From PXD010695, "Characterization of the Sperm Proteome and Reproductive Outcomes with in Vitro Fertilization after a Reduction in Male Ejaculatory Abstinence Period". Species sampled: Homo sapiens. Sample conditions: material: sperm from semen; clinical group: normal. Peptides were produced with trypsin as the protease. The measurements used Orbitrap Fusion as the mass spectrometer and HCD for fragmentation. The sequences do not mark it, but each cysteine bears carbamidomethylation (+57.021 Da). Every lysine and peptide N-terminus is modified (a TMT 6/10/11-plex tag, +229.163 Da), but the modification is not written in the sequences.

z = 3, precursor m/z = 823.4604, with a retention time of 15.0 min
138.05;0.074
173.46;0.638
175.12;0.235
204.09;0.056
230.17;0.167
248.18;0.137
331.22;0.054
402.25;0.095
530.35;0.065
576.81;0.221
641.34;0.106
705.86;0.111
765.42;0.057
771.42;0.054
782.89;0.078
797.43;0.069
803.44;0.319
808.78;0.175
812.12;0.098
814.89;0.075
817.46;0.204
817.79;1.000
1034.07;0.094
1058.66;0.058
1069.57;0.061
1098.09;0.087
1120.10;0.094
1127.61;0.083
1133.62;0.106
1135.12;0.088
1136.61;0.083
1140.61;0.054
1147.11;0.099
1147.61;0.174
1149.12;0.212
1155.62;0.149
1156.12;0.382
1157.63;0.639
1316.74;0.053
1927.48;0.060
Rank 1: TLKQEEETHIRNEQVR
Est. probability: 0.90
Competing matches: n/a
Modified residues: only the fixed ones | Calculated monoisotopic mass: 2467.3549 Da | Backbone bonds with an ion: 7 of 15 | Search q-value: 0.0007 | Protein: Platelet-activating factor acetylhydrolase (PLA2G7, Q13093) | Organism: Homo sapiens | Residues whose order the peaks leave open: L2-E5, T8-E13
Fragment assignments: 175.12 y1; 402.25 y3; 576.81 y9++; 641.34 y10++; 705.86 y11++; 1069.57 y15++; 331.22 b1; 1058.66 b5; 1316.74 b7; 1034.07 b13++; 1098.09 b14++; 817.46 p-H2O+++; 817.79 p-NH3+++; 230.17 cleaved tag